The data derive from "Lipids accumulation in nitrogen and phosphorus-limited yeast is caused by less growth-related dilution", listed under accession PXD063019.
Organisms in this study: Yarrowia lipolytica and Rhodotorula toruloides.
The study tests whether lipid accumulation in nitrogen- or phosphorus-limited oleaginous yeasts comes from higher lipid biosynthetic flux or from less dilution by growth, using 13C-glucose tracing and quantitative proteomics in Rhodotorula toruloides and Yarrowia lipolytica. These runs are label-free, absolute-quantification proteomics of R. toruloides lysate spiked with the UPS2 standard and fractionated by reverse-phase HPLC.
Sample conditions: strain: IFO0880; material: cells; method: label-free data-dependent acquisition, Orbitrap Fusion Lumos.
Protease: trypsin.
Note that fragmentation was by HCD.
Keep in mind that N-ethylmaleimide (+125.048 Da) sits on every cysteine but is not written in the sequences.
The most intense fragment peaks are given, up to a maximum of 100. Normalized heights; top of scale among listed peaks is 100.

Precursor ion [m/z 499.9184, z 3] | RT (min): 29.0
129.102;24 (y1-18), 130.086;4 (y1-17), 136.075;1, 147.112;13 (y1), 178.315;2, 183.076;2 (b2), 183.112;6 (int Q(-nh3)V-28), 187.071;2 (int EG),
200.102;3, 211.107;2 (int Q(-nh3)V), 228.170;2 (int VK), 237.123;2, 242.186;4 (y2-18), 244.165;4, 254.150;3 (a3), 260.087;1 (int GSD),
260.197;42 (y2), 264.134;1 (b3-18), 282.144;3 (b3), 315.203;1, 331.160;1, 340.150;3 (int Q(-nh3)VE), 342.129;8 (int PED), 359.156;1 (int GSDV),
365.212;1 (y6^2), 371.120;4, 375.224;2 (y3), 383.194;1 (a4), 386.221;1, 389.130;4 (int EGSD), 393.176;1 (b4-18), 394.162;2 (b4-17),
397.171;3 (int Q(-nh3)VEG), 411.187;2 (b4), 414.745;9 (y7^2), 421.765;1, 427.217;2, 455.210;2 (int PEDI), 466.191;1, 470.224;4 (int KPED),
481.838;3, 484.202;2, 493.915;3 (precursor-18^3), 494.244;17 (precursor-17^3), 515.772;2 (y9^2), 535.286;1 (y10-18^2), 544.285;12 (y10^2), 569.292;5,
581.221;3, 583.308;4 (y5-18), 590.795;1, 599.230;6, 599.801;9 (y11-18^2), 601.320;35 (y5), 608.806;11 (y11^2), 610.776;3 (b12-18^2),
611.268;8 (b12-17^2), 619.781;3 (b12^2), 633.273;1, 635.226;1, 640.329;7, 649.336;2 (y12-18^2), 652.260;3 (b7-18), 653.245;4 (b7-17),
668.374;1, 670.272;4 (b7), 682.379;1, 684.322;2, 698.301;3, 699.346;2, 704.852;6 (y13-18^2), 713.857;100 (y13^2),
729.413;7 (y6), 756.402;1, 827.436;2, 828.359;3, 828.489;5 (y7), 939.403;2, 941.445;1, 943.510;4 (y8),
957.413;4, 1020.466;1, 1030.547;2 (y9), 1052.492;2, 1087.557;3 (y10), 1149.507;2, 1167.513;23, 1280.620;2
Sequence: AQ(-nh3)VEGSDVKPEDIK
Chance of being right: 0.60
Neutral mass: 1496.733 Da